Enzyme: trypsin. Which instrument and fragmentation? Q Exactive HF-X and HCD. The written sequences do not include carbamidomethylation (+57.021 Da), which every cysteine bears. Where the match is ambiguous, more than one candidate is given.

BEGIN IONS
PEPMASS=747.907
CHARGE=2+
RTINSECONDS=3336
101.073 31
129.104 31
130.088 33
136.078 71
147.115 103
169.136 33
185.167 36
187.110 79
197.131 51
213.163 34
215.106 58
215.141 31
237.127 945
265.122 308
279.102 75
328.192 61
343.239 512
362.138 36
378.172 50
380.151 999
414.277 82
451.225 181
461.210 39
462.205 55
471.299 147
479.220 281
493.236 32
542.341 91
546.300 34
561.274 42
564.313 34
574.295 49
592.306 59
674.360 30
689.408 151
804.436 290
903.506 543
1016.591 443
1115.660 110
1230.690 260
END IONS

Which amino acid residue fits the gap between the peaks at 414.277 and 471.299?
They sit 57.022 apart, and that matches glycine (G) (residue mass 57.021).

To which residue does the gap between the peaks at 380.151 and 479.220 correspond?
With a residue mass of 99.068, valine (V) matches the gap of 99.069.

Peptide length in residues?
The peptide has 14 residues.

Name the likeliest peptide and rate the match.
1. TYDVIVDFAGAPVK: 0.99

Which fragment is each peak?
129.104 [y1-H2O], 130.088 [y1-NH3], 136.078 [immonium Y], 147.115 [y1], 169.136 [int. PV-CO], 185.167 [int. VI-CO], 187.110 [int. DV-CO], 197.131 [int. PV], 213.163 [int. VI], 215.106 [int. DV], 237.127 [a2], 265.122 [b2], 279.102 [int. YD], 328.192 [int. DVI], 343.239 [y3], 362.138 [b3-H2O], 378.172 [int. YDV], 380.151 [b3], 414.277 [y4], 451.225 [a4], 461.210 [b4-H2O], 471.299 [y5], 479.220 [b4], 542.341 [y6], 564.313 [a5], 574.295 [b5-H2O], 592.306 [b5], 689.408 [y7], 804.436 [y8], 903.506 [y9], 1016.591 [y10], 1115.660 [y11], 1230.690 [y12]

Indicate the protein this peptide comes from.
Serine protease (CNY62_05420, A0A1D2LMJ5, Brochothrix thermosphacta), residues 384 to 397.